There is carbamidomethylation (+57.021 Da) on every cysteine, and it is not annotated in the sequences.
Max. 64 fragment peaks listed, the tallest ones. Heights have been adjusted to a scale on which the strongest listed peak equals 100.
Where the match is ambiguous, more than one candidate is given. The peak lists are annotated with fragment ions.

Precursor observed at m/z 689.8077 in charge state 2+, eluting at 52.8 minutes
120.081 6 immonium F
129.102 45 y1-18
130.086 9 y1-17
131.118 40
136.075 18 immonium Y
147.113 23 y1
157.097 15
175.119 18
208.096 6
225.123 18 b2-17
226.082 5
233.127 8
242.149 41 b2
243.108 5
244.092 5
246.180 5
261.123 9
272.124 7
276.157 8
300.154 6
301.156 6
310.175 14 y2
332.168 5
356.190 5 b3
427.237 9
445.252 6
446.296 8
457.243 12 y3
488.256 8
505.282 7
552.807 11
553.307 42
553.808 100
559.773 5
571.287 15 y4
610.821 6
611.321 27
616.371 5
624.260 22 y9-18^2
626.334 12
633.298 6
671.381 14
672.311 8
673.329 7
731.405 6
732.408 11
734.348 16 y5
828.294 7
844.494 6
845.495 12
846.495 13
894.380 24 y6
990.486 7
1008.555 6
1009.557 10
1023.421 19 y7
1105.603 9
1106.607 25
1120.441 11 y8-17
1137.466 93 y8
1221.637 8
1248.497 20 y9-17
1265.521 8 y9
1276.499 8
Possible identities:
1. IQNECYNFYK	almost certain
Mods: only the fixed ones; Elemental formula: C62H87N15O19S; Monoisotopic mass: 1377.6023 Da; Mass error: -1.1 ppm; Intensity explained: 43%; Bond coverage: 9 of 9; Precursor neutral mass: 1377.601 Da; Order not fixed by the main ion series: none

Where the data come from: The enzyme used for digestion was trypsin. Peptides were fragmented with HCD and the spectra were recorded on Orbitrap Exploris 480.